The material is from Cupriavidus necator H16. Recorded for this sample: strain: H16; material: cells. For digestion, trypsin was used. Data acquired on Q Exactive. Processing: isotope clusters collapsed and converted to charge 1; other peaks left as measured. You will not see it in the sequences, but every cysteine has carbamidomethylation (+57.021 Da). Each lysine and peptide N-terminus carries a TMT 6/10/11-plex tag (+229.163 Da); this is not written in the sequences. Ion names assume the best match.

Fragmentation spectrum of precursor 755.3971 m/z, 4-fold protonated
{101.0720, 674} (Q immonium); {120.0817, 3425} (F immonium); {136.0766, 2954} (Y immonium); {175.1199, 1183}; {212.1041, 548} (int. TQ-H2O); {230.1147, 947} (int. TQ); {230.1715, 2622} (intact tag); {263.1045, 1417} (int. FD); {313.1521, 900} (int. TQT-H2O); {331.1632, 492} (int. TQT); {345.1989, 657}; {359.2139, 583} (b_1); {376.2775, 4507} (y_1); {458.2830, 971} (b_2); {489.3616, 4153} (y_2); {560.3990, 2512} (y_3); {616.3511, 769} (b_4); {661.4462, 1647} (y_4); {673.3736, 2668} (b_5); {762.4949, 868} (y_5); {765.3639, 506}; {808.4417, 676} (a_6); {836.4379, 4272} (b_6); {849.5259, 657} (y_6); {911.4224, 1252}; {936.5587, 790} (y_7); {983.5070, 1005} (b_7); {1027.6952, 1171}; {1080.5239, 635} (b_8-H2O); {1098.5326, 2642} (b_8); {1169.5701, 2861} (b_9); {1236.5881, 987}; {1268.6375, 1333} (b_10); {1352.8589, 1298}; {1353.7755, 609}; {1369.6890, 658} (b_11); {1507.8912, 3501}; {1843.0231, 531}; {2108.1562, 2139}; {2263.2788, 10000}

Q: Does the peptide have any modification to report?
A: The answer is no.

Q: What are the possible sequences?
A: EVGTGYFDAVTQTIEGGQSSTTALK (confidence 99%)

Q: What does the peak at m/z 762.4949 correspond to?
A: Peak at m/z 762.4949, assigned y_5: the last 5 residues (TTALK), charge 1+.

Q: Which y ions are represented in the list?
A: y1, y2, y3, y4, y5, y6 and y7.

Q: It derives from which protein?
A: Isocitrate lyase (iclB, Q0K9J7), residues 392 to 416.

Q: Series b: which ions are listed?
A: b1, b2, b4, b5, b6, b7, b8, b9, b10 and b11.